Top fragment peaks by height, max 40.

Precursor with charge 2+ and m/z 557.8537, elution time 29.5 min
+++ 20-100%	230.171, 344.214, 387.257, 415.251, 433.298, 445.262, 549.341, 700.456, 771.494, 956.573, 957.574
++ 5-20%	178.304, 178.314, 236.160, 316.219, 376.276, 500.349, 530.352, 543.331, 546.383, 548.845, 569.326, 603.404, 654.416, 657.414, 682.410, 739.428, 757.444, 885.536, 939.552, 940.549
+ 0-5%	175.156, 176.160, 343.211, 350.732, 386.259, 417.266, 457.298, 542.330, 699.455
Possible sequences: {"[TMT6plex]-NAPGLGK[TMT6plex]": "99%"}
Modified residues: a TMT 6/10/11-plex tag on the N-terminus and a TMT 6/10/11-plex tag on K7
Formula: C44[13C]8H89N11[15N]2O13
Precursor mass error: +1.5 ppm
Backbone bonds with an ion: 6 of 6
Observed mass: 1113.693 Da
Order taken from the database: none
What each peak is: 230.171 (intact tag) | 316.219 (a1) | 344.214 (b1) | 350.732 (y5^2+) | 376.276 (y1) | 387.257 (a2) | 415.251 (b2) | 433.298 (y2) | 546.383 (y3) | 548.845 (prec-H2O^2+) | 549.341 (prec-NH3^2+) | 569.326 (b4) | 603.404 (y4) | 654.416 (a5) | 682.410 (b5) | 700.456 (y5) | 739.428 (b6) | 771.494 (y6)

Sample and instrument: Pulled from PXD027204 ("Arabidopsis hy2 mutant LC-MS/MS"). Source species: Arabidopsis thaliana. Seedlings lysed in urea/SDS buffer, FASP digestion, TMT6 labelling, offline pre-fractionation on Ultimate 3000, nano-LC-MS/MS on Orbitrap Fusion Lumos with EASY-nLC; Proteome Discoverer 2.1 and Scaffold Q+. Experimental condition: strain: Col-4; material: seedlings; genotype: wild type; medium: half-strength Murashige and Skoog, 1% sucrose, agar; fraction: 5. The protease here was trypsin. The peptide ions were fragmented by HCD; the mass spectrometer was Orbitrap Fusion Lumos.